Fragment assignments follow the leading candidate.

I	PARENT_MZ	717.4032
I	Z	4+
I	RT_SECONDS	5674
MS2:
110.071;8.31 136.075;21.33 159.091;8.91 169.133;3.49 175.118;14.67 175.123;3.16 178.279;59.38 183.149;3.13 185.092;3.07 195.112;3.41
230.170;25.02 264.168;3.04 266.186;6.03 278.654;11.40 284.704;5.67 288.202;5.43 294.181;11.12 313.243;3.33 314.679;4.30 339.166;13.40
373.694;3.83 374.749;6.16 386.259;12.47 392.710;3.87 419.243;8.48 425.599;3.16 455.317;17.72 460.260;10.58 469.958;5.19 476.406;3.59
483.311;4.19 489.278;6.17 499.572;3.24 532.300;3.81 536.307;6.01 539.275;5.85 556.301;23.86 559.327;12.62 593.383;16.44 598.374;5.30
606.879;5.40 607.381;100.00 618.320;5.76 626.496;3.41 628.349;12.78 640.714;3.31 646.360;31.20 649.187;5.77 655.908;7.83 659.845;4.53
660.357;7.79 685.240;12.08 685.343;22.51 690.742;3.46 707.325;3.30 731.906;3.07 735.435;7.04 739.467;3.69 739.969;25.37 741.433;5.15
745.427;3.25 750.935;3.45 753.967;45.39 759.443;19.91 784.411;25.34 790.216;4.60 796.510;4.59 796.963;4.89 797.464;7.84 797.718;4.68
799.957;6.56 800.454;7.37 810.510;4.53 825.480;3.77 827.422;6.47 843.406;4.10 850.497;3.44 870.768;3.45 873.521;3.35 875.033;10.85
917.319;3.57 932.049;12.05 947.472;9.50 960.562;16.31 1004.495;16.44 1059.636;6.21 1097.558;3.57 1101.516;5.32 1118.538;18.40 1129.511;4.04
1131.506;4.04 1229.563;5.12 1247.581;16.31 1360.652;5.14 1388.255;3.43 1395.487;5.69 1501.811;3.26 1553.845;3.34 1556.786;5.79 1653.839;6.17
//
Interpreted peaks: y1 +R (175.12); y2 +I (288.20); y3 +M (419.24); y4 +H (556.30); y4 2+ (278.65); y5 +E (685.34); y6 +V (784.41); y6 2+ (392.71); y7 +Y (947.47); y8 +G (1004.50); y9 +N (1118.54); y10 +E (1247.58); y11 +I (1360.65); y13 +PV (1556.79); y14 +P (1653.84); y14 2+ (827.42); b2 +(+229.16)-TE (460.26); b3 +V (559.33); b4 +S (646.36); b5 +L (759.44); b7 2+ +PK(+229.16) (607.38); b8 2+ +P (655.91); b10 2+ +PV (753.97); b11 2+ +I (810.51); b12 2+ +E (875.03); b13 2+ +N (932.05); b14 2+ +G (960.56); y4-NH3 (539.28); y9-NH3 (1101.52); y10-H2O (1229.56); b4-H2O (628.35); b5-H2O (741.43); b7-H2O 2+ (598.37); int. PP (195.11); int. PPV (294.18); int. PK(+229.16) (455.32); int. PPVIE (536.31); Imm-H (110.07); Imm-Y (136.08); tag ion (230.17)
Possible identities:
* (+229.16)-TEVSLPK(+229.16)PPVIENGYVEHMIR | 99%
Mods: a TMT 6/10/11-plex tag on the N-terminus and a TMT 6/10/11-plex tag on K7
Molecular formula: C124[13C]8H214N30[15N]2O36S
Error: +0.3 ppm
Matched intensity: 61%
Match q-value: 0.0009
Observed mass: 2865.584 Da
Specificity: one end was not made by the enzyme
Stretches of unproven order: T1-E2, P6-K7, P9-V10

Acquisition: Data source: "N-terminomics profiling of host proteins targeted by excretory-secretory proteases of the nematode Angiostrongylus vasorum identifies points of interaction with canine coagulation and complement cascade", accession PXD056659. Species listed for the study: Canis lupus familiaris and Angiostrongylus vasorum. ProteoMiner enrichment, reduction/alkylation, TMT10plex N-terminal labelling, pooling, trypsin digestion, HPG-ALD polymer negative selection (TAILS), C18 cleanup; nanoLC C18 Orbitrap Fusion Lumos DDA, HCD, positive mode. Sample conditions: material: plasma (citrate); health: healthy; tmt channels: Angiostrongylus vasorum ESP-treated and PBS control, 5 dogs each; extract: post-polymer N-terminal peptides (TAILS). Protein digestion was performed with trypsin. Setup: Orbitrap Fusion Lumos, HCD.